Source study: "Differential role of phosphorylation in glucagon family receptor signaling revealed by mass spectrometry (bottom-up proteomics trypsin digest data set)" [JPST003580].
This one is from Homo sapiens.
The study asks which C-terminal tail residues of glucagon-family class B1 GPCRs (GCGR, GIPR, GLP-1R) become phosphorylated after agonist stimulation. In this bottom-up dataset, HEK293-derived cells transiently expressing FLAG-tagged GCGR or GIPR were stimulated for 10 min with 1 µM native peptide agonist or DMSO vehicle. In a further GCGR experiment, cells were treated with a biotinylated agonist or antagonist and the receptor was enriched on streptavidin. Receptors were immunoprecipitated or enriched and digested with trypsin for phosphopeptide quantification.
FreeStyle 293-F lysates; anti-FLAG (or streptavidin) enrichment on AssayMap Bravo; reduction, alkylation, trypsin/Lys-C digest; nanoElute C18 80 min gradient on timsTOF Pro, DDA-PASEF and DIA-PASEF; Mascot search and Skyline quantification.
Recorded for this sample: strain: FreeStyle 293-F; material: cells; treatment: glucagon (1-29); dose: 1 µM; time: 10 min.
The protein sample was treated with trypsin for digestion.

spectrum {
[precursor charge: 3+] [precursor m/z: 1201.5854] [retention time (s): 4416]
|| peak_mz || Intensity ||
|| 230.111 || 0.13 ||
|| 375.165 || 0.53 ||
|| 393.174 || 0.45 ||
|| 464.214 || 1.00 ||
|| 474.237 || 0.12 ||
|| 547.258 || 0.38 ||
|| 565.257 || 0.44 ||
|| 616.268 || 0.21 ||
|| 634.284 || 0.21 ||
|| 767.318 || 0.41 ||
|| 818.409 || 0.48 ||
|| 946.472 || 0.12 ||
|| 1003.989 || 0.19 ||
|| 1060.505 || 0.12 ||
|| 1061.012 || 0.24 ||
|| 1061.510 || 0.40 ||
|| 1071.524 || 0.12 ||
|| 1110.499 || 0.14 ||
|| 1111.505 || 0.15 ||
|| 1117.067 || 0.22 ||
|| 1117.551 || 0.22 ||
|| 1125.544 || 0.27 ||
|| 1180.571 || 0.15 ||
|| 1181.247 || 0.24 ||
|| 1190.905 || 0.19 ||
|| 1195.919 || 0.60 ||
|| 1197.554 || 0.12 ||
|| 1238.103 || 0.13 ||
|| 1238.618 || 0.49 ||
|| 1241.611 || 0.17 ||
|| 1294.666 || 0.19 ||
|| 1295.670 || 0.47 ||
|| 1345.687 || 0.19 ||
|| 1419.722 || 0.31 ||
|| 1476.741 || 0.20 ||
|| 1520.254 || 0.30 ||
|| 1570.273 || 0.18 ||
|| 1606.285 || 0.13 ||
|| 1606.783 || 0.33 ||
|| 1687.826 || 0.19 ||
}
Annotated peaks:
946.472 → y7
818.409 → y13^2
1060.505 → y18^2
1117.067 → y19^2
1238.103 → y21^2
1294.666 → y22^2
1570.273 → y27^2
230.111 → b2
393.174 → b3
464.214 → b4
565.257 → b5
767.318 → b7
1241.611 → b11
375.165 → b3-H2O
547.258 → b5-H2O
634.284 → b6-H2O
1110.499 → b10-H2O
1195.919 → precursor-NH3^3
1061.012 → y18^2+i
1061.510 → y18^2+2i
1111.505 → b10-H2O+i
Rank 1: (+57.02)-ATYATSDFTLLELNNAANPAFNLFWAGWDRR
Est. probability: 0.40
Neutral mass: 3601.734 Da